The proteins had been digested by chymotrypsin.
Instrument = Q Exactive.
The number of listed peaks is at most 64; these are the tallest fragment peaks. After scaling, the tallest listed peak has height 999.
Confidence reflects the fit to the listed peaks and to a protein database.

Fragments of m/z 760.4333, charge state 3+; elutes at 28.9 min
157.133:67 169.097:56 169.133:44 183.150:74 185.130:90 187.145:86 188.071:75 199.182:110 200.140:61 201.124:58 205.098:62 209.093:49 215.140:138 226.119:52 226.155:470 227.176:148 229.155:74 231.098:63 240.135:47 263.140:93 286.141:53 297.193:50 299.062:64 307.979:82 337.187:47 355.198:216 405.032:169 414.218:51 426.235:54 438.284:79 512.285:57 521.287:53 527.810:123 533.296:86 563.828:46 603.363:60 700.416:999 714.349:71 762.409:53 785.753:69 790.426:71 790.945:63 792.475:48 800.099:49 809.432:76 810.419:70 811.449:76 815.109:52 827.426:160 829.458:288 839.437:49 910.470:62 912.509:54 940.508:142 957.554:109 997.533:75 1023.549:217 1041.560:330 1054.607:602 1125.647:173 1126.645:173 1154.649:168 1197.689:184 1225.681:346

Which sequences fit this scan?
LAEERDLITIAPKEPALRPF (0.99)

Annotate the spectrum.
y2 263.140, y5 603.363, y6 700.416, y7 829.458, y8 957.554, y9 1054.607, y9++ 527.810, y10 1125.647, b2 185.130, b6 714.349, b7 827.426, b7++ 414.218, b8 940.508, b9 1041.560, b9++ 521.287, b10 1154.649, b11 1225.681, y7-H2O 811.449, b9-H2O 1023.549, b9-H2O++ 512.285, a2 157.133, a10 1126.645, a11 1197.689, int(AP) 169.097, int(IT-CO) 187.145, int(LI-CO) 199.182, int(IT) 215.140, int(PK) 226.155, int(LI) 227.176, int(APK) 297.193, int(PKE-H2O) 337.187, int(PKE) 355.198, int(APKE) 426.235, int(PALR) 438.284

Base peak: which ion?
mz=700.416; ion=y6; description=the last 6 residues (PALRPF), charge 1+

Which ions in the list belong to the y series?
y2, y5, y6, y7, y8, y9 and y10.